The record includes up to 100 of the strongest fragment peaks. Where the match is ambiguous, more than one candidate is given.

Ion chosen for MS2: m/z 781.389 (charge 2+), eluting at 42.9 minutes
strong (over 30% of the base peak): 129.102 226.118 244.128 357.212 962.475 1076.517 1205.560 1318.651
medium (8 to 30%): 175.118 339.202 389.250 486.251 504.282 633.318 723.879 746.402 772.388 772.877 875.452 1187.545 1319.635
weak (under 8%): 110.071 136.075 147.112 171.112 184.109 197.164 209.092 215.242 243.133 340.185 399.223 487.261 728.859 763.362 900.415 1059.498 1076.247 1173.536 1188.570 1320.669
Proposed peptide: DKIENSEIEDTLR
How sure: 0.99
Calculated monoisotopic mass: 1560.7631 Da; Explained intensity: 79%; Backbone bonds with an ion: 11 of 12; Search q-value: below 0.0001; From protein: G domain-containing protein (100119416, A0A7M7G4G5); Observed mass: 1560.763 Da; Order not shown by the fragments: T11-L12
Explained peaks: {"175.118": "y1", "226.118": "b2-H2O", "243.133": "int. IE", "244.128": "b2", "339.202": "b3-H2O", "340.185": "b3-NH3", "357.212": "b3", "389.250": "y3", "486.251": "b4", "504.282": "y4", "633.318": "y5", "723.879": "y12^2", "746.402": "y6", "772.388": "precursor-H2O^2", "772.877": "precursor-NH3^2", "875.452": "y7", "962.475": "y8", "1059.498": "y9-NH3", "1076.517": "y9", "1173.536": "b10", "1187.545": "y10-H2O", "1205.560": "y10", "1318.651": "y11"}

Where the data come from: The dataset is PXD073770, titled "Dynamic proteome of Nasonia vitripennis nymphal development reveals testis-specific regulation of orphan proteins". The sample comes from Nasonia vitripennis. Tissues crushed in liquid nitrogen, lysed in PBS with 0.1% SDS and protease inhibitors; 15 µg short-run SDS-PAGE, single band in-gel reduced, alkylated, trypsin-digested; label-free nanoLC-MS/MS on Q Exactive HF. Proteolysis: trypsin. Analysis was carried out on Q Exactive HF.